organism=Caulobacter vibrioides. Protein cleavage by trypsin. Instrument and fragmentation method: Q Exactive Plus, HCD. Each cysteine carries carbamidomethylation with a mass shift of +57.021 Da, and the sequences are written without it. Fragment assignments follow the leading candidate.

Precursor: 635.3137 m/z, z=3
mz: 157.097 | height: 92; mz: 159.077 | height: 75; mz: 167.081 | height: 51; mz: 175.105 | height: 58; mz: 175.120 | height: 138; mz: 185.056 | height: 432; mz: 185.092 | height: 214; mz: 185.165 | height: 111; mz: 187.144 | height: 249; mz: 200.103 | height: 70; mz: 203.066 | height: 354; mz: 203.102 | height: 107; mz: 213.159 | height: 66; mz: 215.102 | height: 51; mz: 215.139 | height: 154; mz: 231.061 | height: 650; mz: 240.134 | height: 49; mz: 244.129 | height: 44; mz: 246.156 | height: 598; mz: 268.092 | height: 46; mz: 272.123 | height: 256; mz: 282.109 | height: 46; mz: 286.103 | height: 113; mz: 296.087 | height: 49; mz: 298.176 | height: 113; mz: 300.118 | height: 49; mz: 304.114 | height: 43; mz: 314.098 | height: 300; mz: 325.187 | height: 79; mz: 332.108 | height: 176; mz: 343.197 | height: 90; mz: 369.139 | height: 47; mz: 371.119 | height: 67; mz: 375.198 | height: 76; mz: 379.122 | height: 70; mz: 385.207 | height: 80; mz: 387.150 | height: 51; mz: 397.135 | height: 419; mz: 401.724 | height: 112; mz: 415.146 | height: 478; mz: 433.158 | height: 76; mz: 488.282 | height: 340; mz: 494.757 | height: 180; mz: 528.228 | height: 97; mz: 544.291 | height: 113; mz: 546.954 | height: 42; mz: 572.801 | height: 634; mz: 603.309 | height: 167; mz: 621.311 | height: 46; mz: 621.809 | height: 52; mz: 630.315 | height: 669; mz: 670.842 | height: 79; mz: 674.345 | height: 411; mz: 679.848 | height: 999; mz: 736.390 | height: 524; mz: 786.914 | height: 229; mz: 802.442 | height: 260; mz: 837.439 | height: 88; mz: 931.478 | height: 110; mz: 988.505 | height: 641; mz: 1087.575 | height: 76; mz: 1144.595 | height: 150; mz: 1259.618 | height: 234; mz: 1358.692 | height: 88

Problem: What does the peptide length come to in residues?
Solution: A total of 18 residues.

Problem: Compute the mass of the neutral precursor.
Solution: Computed: 1902.919 Da. Method: (m/z − 1.00728) × 3.

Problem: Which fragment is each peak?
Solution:
  175.120 y1
  246.156 y2
  375.198 y3
  488.282 y4
  603.309 y5
  674.345 y6
  802.442 y7
  401.724 y7^2
  931.478 y8
  988.505 y9
  494.757 y9^2
  1087.575 y10
  544.291 y10^2
  1144.595 y11
  572.801 y11^2
  1259.618 y12
  630.315 y12^2
  1358.692 y13
  679.848 y13^2
  736.390 y14^2
  786.914 y15^2
  837.439 y16^2
  231.061 b2
  332.108 b3
  433.158 b4
  621.311 y12-H2O^2
  670.842 y13-H2O^2
  314.098 b3-H2O
  415.146 b4-H2O
  528.228 b5-H2O
  203.066 a2
  304.114 a3
  157.097 internal-GV
  185.092 internal-TT-H2O
  185.165 internal-IV-CO
  187.144 internal-TI-CO
  203.102 internal-TT
  213.159 internal-IV
  215.102 internal-VD
  215.139 internal-TI
  272.123 internal-VDG
  385.207 internal-IVDG
  621.809 y12-H2O^2 isotope

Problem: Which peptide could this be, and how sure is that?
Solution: DDTTIVDGVGEKADIEAR
Confidence: confident, 99%
Next best: none

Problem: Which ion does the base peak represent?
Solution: The peak at m/z 679.848 is the ion y13^2, which here means the last 13 residues (VDGVGEKADIEAR), charge 2+.

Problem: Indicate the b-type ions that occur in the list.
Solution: b2, b3 and b4.

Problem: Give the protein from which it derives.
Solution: Chaperonin GroEL (groEL, B8H163), residues 328 to 345.

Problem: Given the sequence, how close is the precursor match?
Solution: The m/z should be 635.3130 in theory, so the error is +1.2 ppm.